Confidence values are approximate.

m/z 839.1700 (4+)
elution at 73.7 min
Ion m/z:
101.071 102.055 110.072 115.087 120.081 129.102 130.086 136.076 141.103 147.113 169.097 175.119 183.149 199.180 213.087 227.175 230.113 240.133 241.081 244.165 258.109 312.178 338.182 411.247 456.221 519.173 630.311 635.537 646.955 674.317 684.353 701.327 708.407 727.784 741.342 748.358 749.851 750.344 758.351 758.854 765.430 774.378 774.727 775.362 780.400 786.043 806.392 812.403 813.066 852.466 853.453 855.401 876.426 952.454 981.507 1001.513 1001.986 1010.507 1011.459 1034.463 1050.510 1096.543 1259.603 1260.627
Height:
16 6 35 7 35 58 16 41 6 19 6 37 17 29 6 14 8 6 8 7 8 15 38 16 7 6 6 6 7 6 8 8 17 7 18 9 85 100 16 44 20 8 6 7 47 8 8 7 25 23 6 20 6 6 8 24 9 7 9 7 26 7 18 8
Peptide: SILASLSTFQQM(+15.99)WISKQEYDESGPSIVHR [very likely]
Molecular formula: C148H229N39O48S
Calculated monoisotopic mass: 3352.6398 Da
Explained intensity: 52%
Stretches of unproven order: S1-K16, Q17-E18, P24-I26
Fragment annotation: imm. Q at 101.071, imm. E at 102.055, imm. H at 110.072, imm. F at 120.081, imm. Y at 136.076, y1 at 175.119, IL-CO internal at 199.180, IL internal at 227.175, QE-CO internal at 230.113, QE internal at 258.109, y2 at 312.178, y3 at 411.247, y11(2+) at 630.311, y6 at 708.407, y13-H2O(2+) at 749.851, y13-NH3(2+) at 750.344, y13(2+) at 758.854, y7 at 765.430, y8 at 852.466, y9 at 981.507, y10 at 1096.543, y11 at 1259.603

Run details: The sample was sourced from Homo sapiens. Sample conditions: material: primary fibroblasts; treatment: untreated control; extract: nuclear protein fraction; method: LC-MS/MS Q Exactive, data-dependent, label-free. Fragmentation = HCD.